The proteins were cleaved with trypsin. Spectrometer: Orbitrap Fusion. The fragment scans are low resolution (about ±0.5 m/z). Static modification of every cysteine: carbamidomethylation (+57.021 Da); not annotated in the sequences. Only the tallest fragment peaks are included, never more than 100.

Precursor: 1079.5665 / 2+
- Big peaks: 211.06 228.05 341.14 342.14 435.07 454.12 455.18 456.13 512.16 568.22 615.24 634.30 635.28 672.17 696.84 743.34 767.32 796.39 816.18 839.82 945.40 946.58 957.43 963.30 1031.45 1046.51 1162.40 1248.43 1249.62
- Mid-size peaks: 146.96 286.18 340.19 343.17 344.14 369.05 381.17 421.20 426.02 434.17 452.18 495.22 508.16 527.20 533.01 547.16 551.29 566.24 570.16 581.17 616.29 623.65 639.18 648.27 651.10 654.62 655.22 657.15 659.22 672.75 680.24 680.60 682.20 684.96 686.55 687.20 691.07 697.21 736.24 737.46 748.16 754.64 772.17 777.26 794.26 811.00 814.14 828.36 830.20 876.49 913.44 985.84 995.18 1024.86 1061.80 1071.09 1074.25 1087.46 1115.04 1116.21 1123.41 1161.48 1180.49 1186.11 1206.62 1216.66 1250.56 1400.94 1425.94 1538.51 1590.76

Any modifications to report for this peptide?
No.

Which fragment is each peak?
146.96 y1+ +K
434.17 y4+ +ASE
547.16 y5+ +L
634.30 y6+ +S
945.40 y9+ +PTI
1046.51 y10+ +T
1161.48 y11+ +D
1248.43 y12+ +S
1590.76 y15+ +NEV
228.05 b2+ +LN
341.14 b3+ +I
455.18 b4+ +N
568.22 b5+ +L
682.20 b6+ +N
211.06 b2-NH3+
551.29 b5-NH3+
794.26 b7-NH3+
635.28 y6+ M+1
946.58 y9+ M+1

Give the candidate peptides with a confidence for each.
1. LNINLNEVSDTPTISLASEK (confidence 99%)

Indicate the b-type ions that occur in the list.
b2, b3, b4, b5 and b6.

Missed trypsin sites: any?
Missed cleavages: none.